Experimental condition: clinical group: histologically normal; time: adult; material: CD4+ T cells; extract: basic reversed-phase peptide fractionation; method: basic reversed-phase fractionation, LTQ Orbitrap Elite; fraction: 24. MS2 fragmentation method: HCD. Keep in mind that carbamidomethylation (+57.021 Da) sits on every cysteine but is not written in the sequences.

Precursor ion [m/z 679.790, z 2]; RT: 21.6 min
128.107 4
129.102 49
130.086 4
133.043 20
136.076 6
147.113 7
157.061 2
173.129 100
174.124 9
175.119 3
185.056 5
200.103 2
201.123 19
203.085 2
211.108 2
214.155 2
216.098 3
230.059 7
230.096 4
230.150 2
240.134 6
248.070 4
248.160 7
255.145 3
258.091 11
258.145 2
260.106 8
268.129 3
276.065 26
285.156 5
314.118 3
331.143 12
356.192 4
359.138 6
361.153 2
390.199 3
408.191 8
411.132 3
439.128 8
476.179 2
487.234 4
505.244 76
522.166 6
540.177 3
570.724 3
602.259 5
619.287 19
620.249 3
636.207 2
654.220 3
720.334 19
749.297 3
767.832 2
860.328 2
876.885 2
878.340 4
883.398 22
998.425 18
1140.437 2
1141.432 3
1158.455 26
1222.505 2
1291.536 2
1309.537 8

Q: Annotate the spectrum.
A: y1 = 147.113 | y2 = 248.160 | y3 = 408.191 | y4 = 505.244 | y5 = 619.287 | y6 = 720.334 | y7 = 883.398 | y8 = 998.425 | y9 = 1158.455 | b2 = 201.123 | b3 = 361.153 | b4 = 476.179 | y1-H2O = 129.102 | y1-NH3 = 130.086 | y2-H2O = 230.150 | y4-H2O = 487.234 | y5-NH3 = 602.259 | y9-H2O = 1140.437 | y9-NH3 = 1141.432 | y9-H2O(2+) = 570.724 | a2 = 173.129 | TN internal = 216.098 | PC-CO internal = 230.096 | CD-CO internal = 248.070 | PC internal = 258.091 | VC internal = 260.106 | CD internal = 276.065 | PCT internal = 359.138 | CDY internal = 439.128 | CDYT internal = 540.177 | imm(C(cam)) = 133.043 | imm(Y) = 136.076

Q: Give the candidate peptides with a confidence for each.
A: TVCDYTNPCTK
Certainty: secure, 99%

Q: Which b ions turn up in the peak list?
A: b2, b3 and b4.